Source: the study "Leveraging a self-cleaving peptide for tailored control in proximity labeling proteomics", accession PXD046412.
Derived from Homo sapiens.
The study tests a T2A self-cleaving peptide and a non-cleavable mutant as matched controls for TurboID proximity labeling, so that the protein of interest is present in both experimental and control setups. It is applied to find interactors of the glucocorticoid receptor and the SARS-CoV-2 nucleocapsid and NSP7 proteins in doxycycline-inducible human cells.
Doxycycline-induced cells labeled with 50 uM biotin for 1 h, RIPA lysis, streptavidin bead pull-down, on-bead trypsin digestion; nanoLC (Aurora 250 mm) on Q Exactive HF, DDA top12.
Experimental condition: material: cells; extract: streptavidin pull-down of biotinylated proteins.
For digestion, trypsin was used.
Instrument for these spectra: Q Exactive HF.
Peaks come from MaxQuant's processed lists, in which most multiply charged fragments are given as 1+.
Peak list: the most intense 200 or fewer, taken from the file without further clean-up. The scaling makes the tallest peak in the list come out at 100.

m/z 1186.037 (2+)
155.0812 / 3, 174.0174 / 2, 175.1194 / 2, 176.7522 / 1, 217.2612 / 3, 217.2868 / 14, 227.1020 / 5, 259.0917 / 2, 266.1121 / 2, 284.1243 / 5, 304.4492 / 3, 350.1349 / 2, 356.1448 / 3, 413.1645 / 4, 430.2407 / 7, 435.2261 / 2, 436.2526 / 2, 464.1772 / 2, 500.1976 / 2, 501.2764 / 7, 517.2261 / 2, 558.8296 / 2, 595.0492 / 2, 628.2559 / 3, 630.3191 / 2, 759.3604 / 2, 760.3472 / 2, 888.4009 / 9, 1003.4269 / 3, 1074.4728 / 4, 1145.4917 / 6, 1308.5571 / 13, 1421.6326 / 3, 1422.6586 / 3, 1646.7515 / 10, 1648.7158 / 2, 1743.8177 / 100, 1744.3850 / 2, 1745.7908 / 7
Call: GPEESQPPQLYAADEEEAPGTR [confident]
Modified residues: none
Molecular formula: C100H151N27O40
Bonds covered: 17 of 21
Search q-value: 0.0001
Species: Homo sapiens
Measured neutral mass: 2370.059 Da
Order taken from the database: G1-P2, P8-Q9, P19-T21
Fragment annotation: 155.0812 b2 | 175.1194 y1 | 227.1020 PE internal | 259.0917 EE internal | 266.1121 b3-H2O | 284.1243 b3 | 356.1448 PEE internal | 413.1645 b4 | 430.2407 y4 | 436.2526 PPQL internal | 500.1976 b5 | 501.2764 y5 | 628.2559 b6 | 630.3191 y6 | 759.3604 y7 | 888.4009 y8 | 1003.4269 y9 | 1074.4728 y10 | 1145.4917 y11 | 1308.5571 y12 | 1421.6326 y13 | 1646.7515 y15 | 1743.8177 y16